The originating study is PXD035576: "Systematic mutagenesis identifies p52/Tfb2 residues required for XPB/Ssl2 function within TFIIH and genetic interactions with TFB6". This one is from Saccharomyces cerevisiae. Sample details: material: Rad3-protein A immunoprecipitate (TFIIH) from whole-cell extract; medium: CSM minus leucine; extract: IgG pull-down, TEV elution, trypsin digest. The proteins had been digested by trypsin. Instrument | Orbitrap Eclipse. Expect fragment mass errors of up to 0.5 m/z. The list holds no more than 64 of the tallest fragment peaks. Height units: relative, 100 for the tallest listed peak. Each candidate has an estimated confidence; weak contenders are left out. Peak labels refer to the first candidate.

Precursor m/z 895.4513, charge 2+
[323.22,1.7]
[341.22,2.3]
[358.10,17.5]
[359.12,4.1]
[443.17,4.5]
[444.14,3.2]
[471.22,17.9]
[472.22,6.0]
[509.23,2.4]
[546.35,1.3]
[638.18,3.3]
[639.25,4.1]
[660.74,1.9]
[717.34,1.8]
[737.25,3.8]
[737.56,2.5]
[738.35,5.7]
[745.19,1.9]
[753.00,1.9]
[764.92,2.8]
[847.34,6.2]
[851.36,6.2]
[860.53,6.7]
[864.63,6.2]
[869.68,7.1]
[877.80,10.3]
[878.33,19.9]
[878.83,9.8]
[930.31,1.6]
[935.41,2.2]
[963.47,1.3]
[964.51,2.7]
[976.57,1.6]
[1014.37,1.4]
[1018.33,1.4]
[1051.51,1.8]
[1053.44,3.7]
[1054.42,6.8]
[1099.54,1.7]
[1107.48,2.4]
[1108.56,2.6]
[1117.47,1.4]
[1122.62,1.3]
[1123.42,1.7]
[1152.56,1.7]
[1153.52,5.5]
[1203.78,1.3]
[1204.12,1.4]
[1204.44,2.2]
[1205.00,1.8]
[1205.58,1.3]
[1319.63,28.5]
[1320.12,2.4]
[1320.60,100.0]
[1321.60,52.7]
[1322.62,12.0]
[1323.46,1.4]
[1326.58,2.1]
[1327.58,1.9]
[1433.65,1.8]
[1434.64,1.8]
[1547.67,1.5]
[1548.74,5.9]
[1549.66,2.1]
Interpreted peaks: y12 = 1319.63 | b4 = 471.22 | b3 = 358.10 | b4 isotope = 472.22 | a4 = 443.17 | b3 isotope = 359.12 | y6 = 737.25 | b10 = 1053.44 | y5 = 638.18 | y10 = 1107.48 | y4 = 509.23 | b11 = 1152.56
Best match: NQDIPDGSLIVETNFK, probability 0.99
Modifications: none | Elemental formula: C78H124N20O28 | Precursor error: -0.8 ppm | Bond coverage: 6 of 15 | Stretches of unproven order: N1-D3, P5-D6, G7-I10, T13-K16